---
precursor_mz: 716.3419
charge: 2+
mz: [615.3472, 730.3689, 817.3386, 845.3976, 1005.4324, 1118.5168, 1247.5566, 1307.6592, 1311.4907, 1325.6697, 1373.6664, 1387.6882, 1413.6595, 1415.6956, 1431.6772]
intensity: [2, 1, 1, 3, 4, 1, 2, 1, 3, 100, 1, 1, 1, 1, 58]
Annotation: [(615.3472, "y4"), (730.3689, "y5"), (817.3386, "b7"), (845.3976, "y6"), (1005.4324, "y7"), (1118.5168, "y8"), (1247.5566, "y9"), (1431.6772, "p")]
Likeliest peptide: IAELC[Carbamidomethyl]DDPK[hydroxyisobutyryl]ER (low)

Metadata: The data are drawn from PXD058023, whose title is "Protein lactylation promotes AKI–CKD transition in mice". Biological source: Mus musculus. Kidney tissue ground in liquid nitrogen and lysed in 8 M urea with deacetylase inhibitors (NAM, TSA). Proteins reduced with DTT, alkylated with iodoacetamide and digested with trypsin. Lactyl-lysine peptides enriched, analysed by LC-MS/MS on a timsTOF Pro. Conditions of this sample: material: kidney. Peptides were produced with trypsin as the protease. Acquired on timsTOF Pro. Fragment peaks have been charge-reduced to 1+ wherever their charge could be determined.